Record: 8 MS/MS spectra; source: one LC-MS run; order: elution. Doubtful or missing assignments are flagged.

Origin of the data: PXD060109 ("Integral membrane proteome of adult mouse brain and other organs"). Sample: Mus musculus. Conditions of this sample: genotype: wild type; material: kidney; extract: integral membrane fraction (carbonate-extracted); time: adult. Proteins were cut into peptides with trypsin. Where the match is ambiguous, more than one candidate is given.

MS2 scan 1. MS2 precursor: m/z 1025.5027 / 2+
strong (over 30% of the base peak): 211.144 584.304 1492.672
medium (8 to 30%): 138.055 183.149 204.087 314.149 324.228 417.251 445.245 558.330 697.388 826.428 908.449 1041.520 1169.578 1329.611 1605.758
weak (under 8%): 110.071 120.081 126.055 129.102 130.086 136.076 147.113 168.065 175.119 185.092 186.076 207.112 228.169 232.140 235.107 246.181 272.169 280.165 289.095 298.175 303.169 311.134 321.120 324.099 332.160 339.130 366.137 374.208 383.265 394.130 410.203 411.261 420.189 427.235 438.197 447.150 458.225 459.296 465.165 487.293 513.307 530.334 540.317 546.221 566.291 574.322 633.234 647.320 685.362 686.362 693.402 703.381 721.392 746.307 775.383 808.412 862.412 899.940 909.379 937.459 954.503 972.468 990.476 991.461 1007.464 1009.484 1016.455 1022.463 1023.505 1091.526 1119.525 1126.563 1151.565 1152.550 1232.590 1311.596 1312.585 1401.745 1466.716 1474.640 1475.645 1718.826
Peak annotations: 147.113: y1, 246.181: y2, 584.304: y6, 697.388: y7, 826.428: y8, 1041.520: y10, 1169.578: y11, 1329.611: y12, 1492.672: y13, 1605.758: y14, 1718.826: y15, 908.449: y16 2+, 235.107: b2, 332.160: b3, 445.245: b4, 558.330: b5, 721.392: b6, 1009.484: b8, 129.102: y1-H2O, 130.086: y1-NH3, 228.169: y2-H2O, 566.291: y6-H2O, 808.412: y8-H2O, 937.459: y9-NH3, 1023.505: y10-H2O, 1151.565: y11-H2O, 1152.550: y11-NH3, 1311.596: y12-H2O, 1312.585: y12-NH3, 1475.645: y13-NH3, 899.940: y16-NH3 2+, 314.149: b3-H2O, 427.235: b4-H2O, 540.317: b5-H2O, 703.381: b6-H2O, 991.461: b8-H2O, 207.112: a2, 417.251: a4, 530.334: a5, 693.402: a6, 183.149: PL-CO internal, 185.092: SP internal, 211.144: PL internal, 280.165: SPL-H2O internal, 289.095: C(cam)Q internal, 298.175: SPL internal, 324.099: YC(cam) internal, 324.228: PLL internal, 339.130: PN(-nh3)GS internal, 411.261: SPLL internal, 438.197: PN(-nh3)GSV internal, 458.225: SQEL internal, 487.293: PLLY internal, 647.320: PLLYC(cam) internal, 775.383: PLLYC(cam)Q internal, 120.081: imm F, 136.076: imm Y
Interpretation: FSPLLYC(cam)QSQELPN(-nh3)GSVK
Estimated confidence: 70%
Other contenders: nothing close

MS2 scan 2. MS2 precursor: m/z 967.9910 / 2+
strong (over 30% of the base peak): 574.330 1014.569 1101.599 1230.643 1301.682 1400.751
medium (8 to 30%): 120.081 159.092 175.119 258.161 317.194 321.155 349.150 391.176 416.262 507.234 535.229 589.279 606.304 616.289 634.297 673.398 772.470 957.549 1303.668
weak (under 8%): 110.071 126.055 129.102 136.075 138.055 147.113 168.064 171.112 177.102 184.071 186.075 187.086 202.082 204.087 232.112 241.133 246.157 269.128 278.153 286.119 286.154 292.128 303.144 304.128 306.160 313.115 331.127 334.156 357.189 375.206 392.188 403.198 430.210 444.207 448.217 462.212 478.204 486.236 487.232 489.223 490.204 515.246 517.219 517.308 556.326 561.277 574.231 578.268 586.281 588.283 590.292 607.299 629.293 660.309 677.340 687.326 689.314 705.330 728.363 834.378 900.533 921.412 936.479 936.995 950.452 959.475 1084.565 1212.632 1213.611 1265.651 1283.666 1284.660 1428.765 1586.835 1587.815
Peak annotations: 175.119: y1, 246.157: y2, 317.194: y3, 416.262: y4, 517.308: y5, 574.330: y6, 673.398: y7, 772.470: y8, 900.533: y9, 957.549: y10, 1014.569: y11, 1101.599: y12, 1230.643: y13, 1301.682: y14, 1400.751: y15, 1586.835: y16, 202.082: b3, 349.150: b4, 535.229: b5, 634.297: b6, 705.330: b7, 834.378: b8, 921.412: b9, 556.326: y6-H2O, 1084.565: y12-NH3, 1212.632: y13-H2O, 1213.611: y13-NH3, 1283.666: y14-H2O, 1284.660: y14-NH3, 184.071: b3-H2O, 517.219: b5-H2O, 616.289: b6-H2O, 687.326: b7-H2O, 321.155: a4, 507.234: a5, 606.304: a6, 677.340: a7, 959.475: parent-NH3 2+, 171.112: VA internal, 258.161: WV-CO internal, 286.154: WV internal, 292.128: SGF internal, 306.160: FW-CO internal, 331.127: ESGG internal, 334.156: FW internal, 391.176: GFW internal, 486.236: WVAE internal, 120.081: imm F, 159.092: imm W
Interpretation: GSGFWVAESGGQVVGTVAAR
Estimated confidence: 99%
Other contenders: nothing close
Precursor mass error: +1.5 ppm; Species: Mus musculus; Order not shown by the fragments: G1-G3

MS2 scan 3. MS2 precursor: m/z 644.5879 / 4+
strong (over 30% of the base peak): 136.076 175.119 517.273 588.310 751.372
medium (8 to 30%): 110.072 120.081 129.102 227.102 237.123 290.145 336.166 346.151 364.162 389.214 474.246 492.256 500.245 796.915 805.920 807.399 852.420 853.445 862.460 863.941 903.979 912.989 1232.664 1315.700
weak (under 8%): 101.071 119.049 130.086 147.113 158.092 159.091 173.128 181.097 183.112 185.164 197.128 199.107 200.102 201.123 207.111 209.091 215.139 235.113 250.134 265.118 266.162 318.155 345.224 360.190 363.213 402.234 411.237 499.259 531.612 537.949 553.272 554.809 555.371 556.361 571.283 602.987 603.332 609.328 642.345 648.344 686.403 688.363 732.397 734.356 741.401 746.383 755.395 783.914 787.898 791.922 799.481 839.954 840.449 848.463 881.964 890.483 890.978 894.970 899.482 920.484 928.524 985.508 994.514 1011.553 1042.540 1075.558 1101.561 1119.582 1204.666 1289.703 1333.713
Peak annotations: -
Interpretation: unassigned

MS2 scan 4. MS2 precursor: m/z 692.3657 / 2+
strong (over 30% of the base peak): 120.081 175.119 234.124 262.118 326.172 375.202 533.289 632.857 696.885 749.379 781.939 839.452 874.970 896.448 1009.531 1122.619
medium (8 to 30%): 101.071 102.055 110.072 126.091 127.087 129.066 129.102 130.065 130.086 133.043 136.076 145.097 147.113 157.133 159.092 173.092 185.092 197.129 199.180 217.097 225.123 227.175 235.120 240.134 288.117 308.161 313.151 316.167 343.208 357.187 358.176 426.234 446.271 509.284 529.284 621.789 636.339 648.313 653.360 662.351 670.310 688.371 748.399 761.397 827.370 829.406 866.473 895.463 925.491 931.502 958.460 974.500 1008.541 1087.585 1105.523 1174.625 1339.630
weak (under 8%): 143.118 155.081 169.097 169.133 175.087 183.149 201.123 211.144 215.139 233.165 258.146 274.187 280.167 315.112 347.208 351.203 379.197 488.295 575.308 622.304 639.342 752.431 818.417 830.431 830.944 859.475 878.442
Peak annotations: 175.119: y1, 274.187: y2, 446.271: y4, 662.351: y6, 749.379: y7, 896.448: y8, 1009.531: y9, 1122.619: y10, 262.118: b2, 375.202: b3, 878.442: y8-H2O, 358.176: b3-NH3, 234.124: a2, 347.208: a3, 120.081: imm F
Interpretation: NFLLFSSQ(deam)TAVR
Estimated confidence: 98%
Other contenders: nothing close
Precursor mass error: -1.9 ppm; Species: Mus musculus; Order not shown by the fragments: N1-F2, S7-Q8, T9-A10

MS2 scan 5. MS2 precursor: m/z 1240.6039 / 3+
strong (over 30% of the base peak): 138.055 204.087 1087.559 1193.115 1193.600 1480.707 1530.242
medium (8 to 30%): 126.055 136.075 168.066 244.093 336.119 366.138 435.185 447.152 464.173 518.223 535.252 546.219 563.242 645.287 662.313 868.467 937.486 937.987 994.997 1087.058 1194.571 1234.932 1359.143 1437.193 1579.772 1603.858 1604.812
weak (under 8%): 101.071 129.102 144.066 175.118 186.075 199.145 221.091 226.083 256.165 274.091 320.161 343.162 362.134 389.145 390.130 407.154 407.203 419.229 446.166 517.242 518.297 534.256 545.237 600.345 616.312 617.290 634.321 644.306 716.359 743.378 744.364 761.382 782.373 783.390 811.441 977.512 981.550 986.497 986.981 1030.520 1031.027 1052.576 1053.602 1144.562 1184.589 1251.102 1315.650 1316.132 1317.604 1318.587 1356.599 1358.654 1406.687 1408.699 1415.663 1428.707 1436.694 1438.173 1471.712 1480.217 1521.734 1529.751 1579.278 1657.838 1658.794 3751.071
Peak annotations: 175.118: y1, 600.345: y5, 811.441: y7, 868.467: y8, 981.550: y9, 1052.576: y10, 937.486: y17 2+, 994.997: y18 2+, 1030.520: y19 2+, 1087.058: y20 2+, 1144.562: y21 2+, 1193.115: y22 2+, 1358.654: y25 2+, 1436.694: y27 2+, 1480.217: y28 2+, 1529.751: y29 2+, 1579.278: y30 2+, 244.093: b2, 407.154: b3, 464.173: b4, 563.242: b5, 662.313: b6, 761.382: b7, 716.359: y13-H2O 2+, 1184.589: y22-NH3 2+, 1471.712: y28-NH3 2+, 226.083: b2-H2O, 389.145: b3-H2O, 390.130: b3-NH3, 446.166: b4-H2O, 447.152: b4-NH3, 545.237: b5-H2O, 546.219: b5-NH3, 644.306: b6-H2O, 645.287: b6-NH3, 743.378: b7-H2O, 744.364: b7-NH3, 986.497: b10-H2O, 1317.604: b13-H2O, 1318.587: b13-NH3, 101.071: a1, 535.252: a5, 634.321: a6, 1234.932: parent-NH3 3+, 256.165: GVV internal, 320.161: YGV internal, 336.119: DYG internal, 419.229: YGVV internal, 435.185: DYGV internal, 136.075: imm Y, 937.987: y17 2+ iso1, 1031.027: y19 2+ iso1, 1087.559: y20 2+ iso1
Interpretation: QDYGVVVSGVSEDPDLAN(deam)RNGPYSFALGPNPTVQR
Estimated confidence: 60%
Other contenders: QDYGVVVSGVSEDPDLANRN(deam)GPYSFALGPNPTVQR, probability 30%
Species: Mus musculus

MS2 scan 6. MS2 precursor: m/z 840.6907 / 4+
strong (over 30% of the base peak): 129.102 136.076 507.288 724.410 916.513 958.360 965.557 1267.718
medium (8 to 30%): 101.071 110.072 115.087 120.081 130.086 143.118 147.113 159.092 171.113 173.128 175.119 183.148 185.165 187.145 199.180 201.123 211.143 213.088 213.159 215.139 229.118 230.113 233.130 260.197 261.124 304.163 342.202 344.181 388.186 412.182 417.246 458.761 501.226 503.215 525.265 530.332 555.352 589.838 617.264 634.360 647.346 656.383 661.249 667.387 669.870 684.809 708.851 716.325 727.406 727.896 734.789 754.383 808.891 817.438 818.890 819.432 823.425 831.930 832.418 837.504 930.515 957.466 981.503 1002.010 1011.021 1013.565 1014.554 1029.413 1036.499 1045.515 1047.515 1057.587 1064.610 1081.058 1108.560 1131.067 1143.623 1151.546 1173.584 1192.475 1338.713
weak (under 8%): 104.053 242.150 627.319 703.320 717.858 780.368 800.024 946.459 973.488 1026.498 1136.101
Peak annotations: 147.113: y1, 260.197: y2, 555.352: y5, 916.513: y8, 458.761: y8 2+, 1013.565: y9, 507.288: y9 2+, 1338.713: y12, 1108.560: y19 2+, 129.102: b2 2+, 1011.021: b18 2+, 1173.584: b21 2+, 130.086: y1-NH3, 1002.010: b18-H2O 2+, 101.071: imm Q, 104.053: imm M, 110.072: imm H, 120.081: imm F, 136.076: imm Y
Interpretation: KKQDGVVSTSIIYFTEHSPPMPPYTPPTLK with an M+1 precursor
Estimated confidence: 90%
Other contenders: nothing close
Species: Mus musculus; Order not shown by the fragments: Q3-I11, I12-S18, P19-M21, P23-T25, P26-T28

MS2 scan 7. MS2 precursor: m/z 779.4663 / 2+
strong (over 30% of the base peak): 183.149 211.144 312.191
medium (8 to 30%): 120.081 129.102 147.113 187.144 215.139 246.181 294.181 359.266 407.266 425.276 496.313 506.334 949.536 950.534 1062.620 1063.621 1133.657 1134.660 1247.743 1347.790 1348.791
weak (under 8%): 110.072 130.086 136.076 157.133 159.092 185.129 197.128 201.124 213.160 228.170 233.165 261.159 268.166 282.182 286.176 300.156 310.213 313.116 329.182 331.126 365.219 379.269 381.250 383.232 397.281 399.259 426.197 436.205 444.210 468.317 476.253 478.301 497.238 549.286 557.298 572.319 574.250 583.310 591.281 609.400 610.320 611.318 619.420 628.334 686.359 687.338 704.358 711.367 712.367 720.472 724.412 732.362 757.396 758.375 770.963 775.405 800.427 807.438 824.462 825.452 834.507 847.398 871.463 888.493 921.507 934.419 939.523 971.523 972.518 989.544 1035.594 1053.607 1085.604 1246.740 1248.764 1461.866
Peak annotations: 147.113: y1, 246.181: y2, 359.266: y3, 506.334: y4, 619.420: y5, 720.472: y6, 834.507: y7, 949.536: y8, 1062.620: y9, 1133.657: y10, 1246.740: y11, 1347.790: y12, 211.144: b2, 312.191: b3, 425.276: b4, 496.313: b5, 609.400: b6, 939.523: b9, 129.102: y1-H2O, 130.086: y1-NH3, 228.170: y2-H2O, 294.181: b3-H2O, 407.266: b4-H2O, 478.301: b5-H2O, 921.507: b9-H2O, 183.149: a2, 397.281: a4, 468.317: a5, 157.133: LA-CO internal, 185.129: LA internal, 187.144: IT-CO internal, 197.128: IT-H2O internal, 213.160: LV internal, 215.139: IT internal, 233.165: LF-CO internal, 261.159: LF internal, 268.166: TLA-H2O internal, 286.176: TLA internal, 300.156: ALD internal, 313.116: DNT-H2O internal, 329.182: NTL internal, 331.126: DNT internal, 399.259: ITLA internal, 444.210: LDNT internal, 476.253: NTLF internal, 120.081: imm F, 950.534: y8 iso1, 1063.621: y9 iso1, 1134.660: y10 iso1, 1247.743: y11 iso1
Interpretation: PITLALDNTLFLVK
Estimated confidence: 99%
Other contenders: nothing close
Precursor mass error: +0.2 ppm; Species: Mus musculus; Termini: one end was not made by the enzyme; Order not shown by the fragments: P1-I2

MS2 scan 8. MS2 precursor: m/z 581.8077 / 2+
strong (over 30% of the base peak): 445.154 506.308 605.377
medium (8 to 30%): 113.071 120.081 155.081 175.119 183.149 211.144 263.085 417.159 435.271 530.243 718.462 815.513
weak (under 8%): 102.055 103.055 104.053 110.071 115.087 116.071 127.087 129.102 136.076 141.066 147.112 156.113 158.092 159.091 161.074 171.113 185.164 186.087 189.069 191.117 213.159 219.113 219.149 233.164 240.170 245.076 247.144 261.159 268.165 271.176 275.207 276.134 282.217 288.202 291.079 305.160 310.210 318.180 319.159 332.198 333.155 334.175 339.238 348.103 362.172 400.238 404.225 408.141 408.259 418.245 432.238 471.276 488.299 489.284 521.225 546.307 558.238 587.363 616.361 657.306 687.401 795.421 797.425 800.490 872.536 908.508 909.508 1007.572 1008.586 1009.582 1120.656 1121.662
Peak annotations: 175.119: y1, 288.202: y2, 435.271: y3, 506.308: y4, 605.377: y5, 718.462: y6, 815.513: y7, 408.259: y7 2+, 872.536: y8, 291.079: b2, 348.103: b3, 445.154: b4, 558.238: b5, 657.306: b6, 158.092: y1-NH3, 271.176: y2-NH3, 418.245: y3-NH3, 488.299: y4-H2O, 489.284: y4-NH3, 263.085: a2, 417.159: a4, 530.243: a5, 127.087: GP-CO internal, 155.081: GP internal, 171.113: VA internal, 183.149: PL-CO internal, 185.164: LV-CO internal, 191.117: AF-CO internal, 211.144: PL internal, 213.159: LV internal, 219.113: AF internal, 233.164: FL-CO internal, 261.159: FL internal, 268.165: GPL internal, 310.210: PLV internal, 318.180: VAF internal, 332.198: AFL internal, 120.081: imm F
Interpretation: C(pyrocam)FGPLVAFLR
Estimated confidence: 75%
Other contenders: nothing close